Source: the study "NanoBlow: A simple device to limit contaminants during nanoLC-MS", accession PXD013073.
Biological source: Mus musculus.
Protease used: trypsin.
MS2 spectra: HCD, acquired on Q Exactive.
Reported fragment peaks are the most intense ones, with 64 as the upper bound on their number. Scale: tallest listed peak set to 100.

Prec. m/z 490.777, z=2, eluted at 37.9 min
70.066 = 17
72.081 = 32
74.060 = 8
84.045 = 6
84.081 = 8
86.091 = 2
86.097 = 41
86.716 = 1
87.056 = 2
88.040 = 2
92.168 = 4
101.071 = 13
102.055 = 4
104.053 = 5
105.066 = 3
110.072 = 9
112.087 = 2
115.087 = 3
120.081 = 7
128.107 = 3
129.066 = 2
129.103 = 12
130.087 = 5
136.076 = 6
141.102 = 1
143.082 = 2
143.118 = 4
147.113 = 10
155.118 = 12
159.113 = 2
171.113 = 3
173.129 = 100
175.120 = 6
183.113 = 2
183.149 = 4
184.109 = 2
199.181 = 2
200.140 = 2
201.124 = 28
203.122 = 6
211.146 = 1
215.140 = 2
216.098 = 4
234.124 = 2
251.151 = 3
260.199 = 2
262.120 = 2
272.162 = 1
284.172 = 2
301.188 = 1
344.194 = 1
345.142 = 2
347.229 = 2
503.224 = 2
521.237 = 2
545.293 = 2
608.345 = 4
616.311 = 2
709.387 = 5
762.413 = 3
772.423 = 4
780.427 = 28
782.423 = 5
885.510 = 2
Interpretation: TVATFNSIK (almost certain)
Molecular formula: C44H73N11O14 | Matched intensity: 67% | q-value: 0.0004 | Species: Mus musculus | Neutral mass: 979.539 Da | Peptide ends: one end was not made by the enzyme | Stretches of unproven order: T1-V2, F5-N6
Assigned peaks: y1 147.113, y2 260.199, y3 347.229, y5 608.345, y6 709.387, y7 780.427, b2 201.124, b3 272.162, y1-H2O 129.103, y1-NH3 130.087, y7-H2O 762.413, b2-H2O 183.113, b6-H2O 616.311, a1 74.060, a2 173.129, int VA-CO 143.118, int VA 171.113, int FN-CO 234.124, int FN 262.120, imm. V 72.081, imm. K-NH3 84.081, imm. L/I 86.097, imm. N 87.056, imm. F 120.081